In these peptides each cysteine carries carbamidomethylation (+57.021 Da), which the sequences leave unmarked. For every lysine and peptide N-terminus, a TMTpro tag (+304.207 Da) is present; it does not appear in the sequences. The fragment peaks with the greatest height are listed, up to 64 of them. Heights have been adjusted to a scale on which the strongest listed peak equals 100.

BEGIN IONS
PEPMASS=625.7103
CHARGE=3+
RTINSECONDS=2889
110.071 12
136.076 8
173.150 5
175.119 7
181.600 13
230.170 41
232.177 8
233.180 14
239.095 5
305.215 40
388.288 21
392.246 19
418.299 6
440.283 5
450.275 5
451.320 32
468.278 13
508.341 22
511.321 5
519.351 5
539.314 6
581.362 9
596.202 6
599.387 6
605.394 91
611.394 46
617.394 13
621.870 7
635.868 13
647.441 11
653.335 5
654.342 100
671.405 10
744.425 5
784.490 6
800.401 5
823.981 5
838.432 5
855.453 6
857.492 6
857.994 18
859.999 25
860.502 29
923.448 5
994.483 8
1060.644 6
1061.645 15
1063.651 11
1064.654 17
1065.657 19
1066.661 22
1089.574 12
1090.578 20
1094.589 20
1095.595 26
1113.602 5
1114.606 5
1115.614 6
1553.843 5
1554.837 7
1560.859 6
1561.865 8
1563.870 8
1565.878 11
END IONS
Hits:
- SFDPSKPGK, probability 0.99
Precursor mass error: +0.4 ppm; Explained intensity: 42%; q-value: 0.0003; Species: Mus musculus; Order taken from the database: P4-S5
Marked peaks:
* 451.320 = y1
* 508.341 = y2
* 605.394 = y3
* 519.351 = y4(2+)
* 611.394 = y6(2+)
* 392.246 = b1
* 539.314 = b2
* 654.342 = b3
* 838.432 = b5
* 635.868 = b6(2+)
* 511.321 = a2
* 599.387 = int. PSK-H2O
* 617.394 = int. PSK
* 305.215 = cleaved tag

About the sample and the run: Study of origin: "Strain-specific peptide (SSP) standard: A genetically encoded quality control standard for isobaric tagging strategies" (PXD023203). The sample material stems from Mus musculus. Sample details: material: liver; mixed channels: liver from 8 mouse strains (129S1/SvImJ, A/J, C57BL/6J, CAST/EiJ, NOD/ShiLtJ, NZO/HlLtJ, PWK/PhJ, WSB/EiJ). Digestion of the proteins employed trypsin. Peptides were fragmented with HCD and the spectra were recorded on Orbitrap Eclipse.